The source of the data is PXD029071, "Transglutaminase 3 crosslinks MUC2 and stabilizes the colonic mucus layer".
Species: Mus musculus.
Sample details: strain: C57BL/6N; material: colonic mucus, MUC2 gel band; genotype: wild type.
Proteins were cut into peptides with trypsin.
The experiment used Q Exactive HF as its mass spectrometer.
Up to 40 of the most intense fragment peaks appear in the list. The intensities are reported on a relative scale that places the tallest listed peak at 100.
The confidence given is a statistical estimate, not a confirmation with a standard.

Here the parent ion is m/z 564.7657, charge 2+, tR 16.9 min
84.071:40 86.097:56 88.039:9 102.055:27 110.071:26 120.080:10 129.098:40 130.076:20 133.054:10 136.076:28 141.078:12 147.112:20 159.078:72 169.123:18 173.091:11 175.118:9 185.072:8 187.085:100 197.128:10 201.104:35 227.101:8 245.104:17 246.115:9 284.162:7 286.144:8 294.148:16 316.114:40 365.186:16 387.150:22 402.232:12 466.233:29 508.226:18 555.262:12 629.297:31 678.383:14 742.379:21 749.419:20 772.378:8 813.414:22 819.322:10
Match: DAEALYTAM(+15.99)K, near certain, 99%
Mods: oxidation on M9
Elemental formula: C48H77N11O18S
Theoretical neutral mass: 1127.5169 Da
Mass error: -0.0 ppm
Bond coverage: 7 of 9
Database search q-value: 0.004
Residues whose order the peaks leave open: D1-E3
Matched peaks:
84.071 40 none
86.097 56 immonium L/I
88.039 9 a1
102.055 27 immonium E
110.071 26 none
120.080 10 none
129.098 40 none
130.076 20 none
133.054 10 none
136.076 28 immonium Y
141.078 12 none
147.112 20 y1
159.078 72 a2
169.123 18 none
173.091 11 int TA
175.118 9 none
185.072 8 none
187.085 100 none
197.128 10 none
201.104 35 none
227.101 8 none
245.104 17 none
246.115 9 none
284.162 7 none
286.144 8 none
294.148 16 y2
316.114 40 b3
365.186 16 y3
387.150 22 b4
402.232 12 y4-CH4SO
466.233 29 y4
508.226 18 none
555.262 12 none
629.297 31 y5
678.383 14 y6-CH4SO
742.379 21 y6
749.419 20 y7-CH4SO
772.378 8 none
813.414 22 y7
819.322 10 none